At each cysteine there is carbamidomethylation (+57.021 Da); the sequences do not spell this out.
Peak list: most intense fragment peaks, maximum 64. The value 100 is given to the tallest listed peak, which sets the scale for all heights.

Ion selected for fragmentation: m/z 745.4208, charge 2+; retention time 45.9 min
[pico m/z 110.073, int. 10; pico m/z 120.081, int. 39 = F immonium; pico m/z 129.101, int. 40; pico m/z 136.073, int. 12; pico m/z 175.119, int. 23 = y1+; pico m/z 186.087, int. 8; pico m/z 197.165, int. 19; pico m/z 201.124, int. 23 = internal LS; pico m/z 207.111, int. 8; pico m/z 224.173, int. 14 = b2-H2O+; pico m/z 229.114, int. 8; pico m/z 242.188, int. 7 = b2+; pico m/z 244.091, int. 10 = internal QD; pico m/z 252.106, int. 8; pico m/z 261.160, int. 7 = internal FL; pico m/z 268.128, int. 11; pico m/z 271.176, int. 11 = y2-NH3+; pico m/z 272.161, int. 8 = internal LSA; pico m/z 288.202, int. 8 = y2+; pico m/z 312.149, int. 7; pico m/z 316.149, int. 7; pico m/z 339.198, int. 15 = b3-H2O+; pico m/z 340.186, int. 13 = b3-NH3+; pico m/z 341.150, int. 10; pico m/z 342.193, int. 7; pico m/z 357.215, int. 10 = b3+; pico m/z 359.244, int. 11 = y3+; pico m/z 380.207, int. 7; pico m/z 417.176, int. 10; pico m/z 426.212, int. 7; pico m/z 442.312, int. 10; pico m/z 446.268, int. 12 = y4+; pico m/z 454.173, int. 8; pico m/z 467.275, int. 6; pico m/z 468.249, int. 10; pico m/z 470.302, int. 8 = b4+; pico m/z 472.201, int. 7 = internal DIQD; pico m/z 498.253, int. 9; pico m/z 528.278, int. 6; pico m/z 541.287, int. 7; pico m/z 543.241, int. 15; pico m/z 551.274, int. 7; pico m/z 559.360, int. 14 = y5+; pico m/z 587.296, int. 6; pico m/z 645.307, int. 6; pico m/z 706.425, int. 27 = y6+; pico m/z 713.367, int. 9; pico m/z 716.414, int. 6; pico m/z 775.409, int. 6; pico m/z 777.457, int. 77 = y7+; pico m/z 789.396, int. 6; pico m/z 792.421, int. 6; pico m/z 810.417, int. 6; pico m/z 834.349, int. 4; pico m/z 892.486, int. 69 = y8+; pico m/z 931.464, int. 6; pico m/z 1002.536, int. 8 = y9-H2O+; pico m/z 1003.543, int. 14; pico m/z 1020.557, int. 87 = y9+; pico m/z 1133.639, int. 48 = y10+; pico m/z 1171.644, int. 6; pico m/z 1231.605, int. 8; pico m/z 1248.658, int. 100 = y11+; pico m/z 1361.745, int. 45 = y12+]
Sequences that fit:
  KLDIQDAFLSAIR, very high, 99%
Modifications: none | Calculated mass: 1488.8300 Da | Mass error: -2.0 ppm | Matched intensity: 67% | Backbone bonds with an ion: 12 of 12 | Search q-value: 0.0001 | Species: Oryctolagus cuniculus

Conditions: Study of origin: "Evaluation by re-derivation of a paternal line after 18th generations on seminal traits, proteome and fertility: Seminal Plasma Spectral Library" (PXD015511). The material is from Oryctolagus cuniculus. The protease used was trypsin. Analysis was carried out on TripleTOF 5600.